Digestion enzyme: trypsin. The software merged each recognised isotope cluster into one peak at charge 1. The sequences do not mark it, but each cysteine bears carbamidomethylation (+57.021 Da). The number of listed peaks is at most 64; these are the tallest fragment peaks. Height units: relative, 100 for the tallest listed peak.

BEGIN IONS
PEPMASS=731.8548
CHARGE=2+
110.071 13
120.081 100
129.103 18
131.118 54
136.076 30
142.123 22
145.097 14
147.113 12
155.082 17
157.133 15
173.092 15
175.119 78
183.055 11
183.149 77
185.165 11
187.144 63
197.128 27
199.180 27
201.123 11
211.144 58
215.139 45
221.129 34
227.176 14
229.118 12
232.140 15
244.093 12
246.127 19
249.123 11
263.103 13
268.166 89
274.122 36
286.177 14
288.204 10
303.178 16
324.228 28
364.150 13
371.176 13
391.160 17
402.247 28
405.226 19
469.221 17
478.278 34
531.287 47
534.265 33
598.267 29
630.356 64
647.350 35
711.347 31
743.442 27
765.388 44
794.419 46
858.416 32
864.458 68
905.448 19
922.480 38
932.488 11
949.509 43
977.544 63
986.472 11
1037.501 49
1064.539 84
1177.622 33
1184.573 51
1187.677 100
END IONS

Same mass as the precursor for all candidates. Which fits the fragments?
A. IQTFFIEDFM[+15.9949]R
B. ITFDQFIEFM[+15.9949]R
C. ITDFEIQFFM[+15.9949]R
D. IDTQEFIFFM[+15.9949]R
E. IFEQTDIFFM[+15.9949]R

B fits best. Matched fragment ions of the b and y series: 2 for A, 7 for B, 4 for C, 3 for D and 2 for E.

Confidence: 0.99
Labelled peaks:
175.119 y1
469.221 y3
598.267 y4
711.347 y5
858.416 y6
986.472 y7
215.139 b2
405.226 y3-CH4SO
534.265 y4-CH4SO
647.350 y5-CH4SO
794.419 y6-CH4SO
922.480 y7-CH4SO
1037.501 y8-CH4SO
1184.573 y9-CH4SO
197.128 b2-H2O
187.144 a2
364.150 internal-TFD
391.160 internal-FDQ
120.081 immonium F